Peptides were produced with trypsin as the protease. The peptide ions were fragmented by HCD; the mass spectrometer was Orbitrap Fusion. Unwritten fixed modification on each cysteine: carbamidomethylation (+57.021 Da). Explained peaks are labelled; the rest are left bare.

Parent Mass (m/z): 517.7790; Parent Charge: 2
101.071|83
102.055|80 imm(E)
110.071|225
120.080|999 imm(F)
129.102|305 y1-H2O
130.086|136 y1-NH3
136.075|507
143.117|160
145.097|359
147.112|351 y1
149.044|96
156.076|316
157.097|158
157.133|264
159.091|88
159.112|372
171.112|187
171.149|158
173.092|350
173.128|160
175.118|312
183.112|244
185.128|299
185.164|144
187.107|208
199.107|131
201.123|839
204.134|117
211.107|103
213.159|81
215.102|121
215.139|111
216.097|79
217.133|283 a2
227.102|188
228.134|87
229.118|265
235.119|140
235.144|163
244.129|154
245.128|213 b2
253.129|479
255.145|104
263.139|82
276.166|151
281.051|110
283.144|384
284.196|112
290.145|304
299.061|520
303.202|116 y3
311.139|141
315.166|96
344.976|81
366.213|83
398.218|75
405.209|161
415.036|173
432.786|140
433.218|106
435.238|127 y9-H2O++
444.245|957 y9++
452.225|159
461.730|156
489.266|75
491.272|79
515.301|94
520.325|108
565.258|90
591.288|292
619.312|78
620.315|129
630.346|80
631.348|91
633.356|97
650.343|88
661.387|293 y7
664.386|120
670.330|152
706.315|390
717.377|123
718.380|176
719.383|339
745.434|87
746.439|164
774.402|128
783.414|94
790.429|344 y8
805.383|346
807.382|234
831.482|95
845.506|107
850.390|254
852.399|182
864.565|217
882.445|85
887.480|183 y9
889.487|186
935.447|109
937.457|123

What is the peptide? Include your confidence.
1) FPETSGIGVK | 99%

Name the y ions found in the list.
y1, y3, y7, y8 and y9.

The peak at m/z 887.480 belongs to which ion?
m/z 887.480, ion y9, the last 9 residues (PETSGIGVK), charge 1+.

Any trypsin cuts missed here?
None.

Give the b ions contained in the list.
b2.